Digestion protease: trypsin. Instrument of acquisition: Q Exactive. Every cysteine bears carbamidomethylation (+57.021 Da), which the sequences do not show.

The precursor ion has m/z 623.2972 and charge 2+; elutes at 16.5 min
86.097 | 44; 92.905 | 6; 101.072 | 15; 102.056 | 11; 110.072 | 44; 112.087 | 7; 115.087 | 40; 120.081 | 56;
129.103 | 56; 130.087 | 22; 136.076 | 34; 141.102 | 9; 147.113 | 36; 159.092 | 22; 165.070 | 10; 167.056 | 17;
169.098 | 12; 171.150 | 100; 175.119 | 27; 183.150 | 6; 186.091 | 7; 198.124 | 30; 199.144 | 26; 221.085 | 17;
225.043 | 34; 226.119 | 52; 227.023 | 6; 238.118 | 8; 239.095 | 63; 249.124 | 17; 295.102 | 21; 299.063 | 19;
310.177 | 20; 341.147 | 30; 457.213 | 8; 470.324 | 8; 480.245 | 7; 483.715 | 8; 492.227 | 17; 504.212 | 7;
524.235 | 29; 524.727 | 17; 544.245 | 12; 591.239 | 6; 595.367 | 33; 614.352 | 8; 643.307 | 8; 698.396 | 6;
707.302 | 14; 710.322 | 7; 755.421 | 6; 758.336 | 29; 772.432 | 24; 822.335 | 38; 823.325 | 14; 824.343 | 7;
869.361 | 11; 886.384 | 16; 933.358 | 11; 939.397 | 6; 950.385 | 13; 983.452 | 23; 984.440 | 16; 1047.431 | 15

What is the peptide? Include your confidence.
* VVPQDYSM[Oxidation]YK, almost certain

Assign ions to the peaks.
* 147.113 = y1 +K
* 310.177 = y2 +Y
* 457.213 = y3 +M[Oxidation]
* 544.245 = y4 +S
* 707.302 = y5 +Y
* 822.335 = y6 +D
* 950.385 = y7 +Q
* 199.144 = b2 +VV
* 129.103 = y1-H2O
* 130.087 = y1-NH3
* 480.245 = y4-CH4SO
* 643.307 = y5-CH4SO
* 758.336 = y6-CH4SO
* 933.358 = y7-NH3
* 983.452 = y8-CH4SO
* 171.150 = a2
* 341.147 = internal PQD
* 504.212 = internal PQDY
* 591.239 = internal PQDYS
* 101.072 = imm Q
* 136.076 = imm Y

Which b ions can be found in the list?
b2.

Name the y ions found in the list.
y1, y2, y3, y4, y5, y6 and y7.